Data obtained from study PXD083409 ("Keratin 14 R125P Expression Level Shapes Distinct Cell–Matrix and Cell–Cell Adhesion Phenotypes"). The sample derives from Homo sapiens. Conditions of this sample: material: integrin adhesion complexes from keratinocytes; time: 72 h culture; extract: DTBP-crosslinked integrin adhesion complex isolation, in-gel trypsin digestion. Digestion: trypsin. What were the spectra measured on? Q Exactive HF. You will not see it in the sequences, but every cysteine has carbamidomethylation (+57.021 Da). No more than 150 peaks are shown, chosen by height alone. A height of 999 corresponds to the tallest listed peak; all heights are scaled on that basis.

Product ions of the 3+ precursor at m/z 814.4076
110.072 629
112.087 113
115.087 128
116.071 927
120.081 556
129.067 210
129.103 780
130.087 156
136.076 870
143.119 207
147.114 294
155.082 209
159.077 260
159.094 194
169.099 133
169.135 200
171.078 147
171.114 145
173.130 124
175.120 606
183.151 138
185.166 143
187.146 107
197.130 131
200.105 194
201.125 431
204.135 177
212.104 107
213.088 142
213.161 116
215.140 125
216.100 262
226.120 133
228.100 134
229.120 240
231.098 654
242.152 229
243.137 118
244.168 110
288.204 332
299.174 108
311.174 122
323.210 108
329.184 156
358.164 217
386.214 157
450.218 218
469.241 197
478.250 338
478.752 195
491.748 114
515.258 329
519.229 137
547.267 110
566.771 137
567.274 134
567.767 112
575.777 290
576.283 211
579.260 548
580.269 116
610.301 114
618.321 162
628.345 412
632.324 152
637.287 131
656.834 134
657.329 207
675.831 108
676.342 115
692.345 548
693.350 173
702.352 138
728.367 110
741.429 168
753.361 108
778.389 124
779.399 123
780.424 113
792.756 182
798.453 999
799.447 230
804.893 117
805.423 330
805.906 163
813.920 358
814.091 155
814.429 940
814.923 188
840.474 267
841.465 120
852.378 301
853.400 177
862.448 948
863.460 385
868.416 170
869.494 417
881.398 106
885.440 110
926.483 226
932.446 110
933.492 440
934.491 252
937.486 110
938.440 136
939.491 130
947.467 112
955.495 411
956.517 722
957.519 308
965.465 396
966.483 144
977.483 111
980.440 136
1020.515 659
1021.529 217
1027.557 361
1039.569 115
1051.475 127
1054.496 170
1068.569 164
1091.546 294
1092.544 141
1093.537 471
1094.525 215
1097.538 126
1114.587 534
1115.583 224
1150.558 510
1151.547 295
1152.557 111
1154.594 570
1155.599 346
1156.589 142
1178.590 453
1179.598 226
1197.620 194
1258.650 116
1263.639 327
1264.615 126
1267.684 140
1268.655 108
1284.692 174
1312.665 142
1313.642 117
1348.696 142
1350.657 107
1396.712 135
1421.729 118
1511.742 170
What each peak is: no ion series assigned
Hits: no reliable match
Precursor neutral mass: 2440.201 Da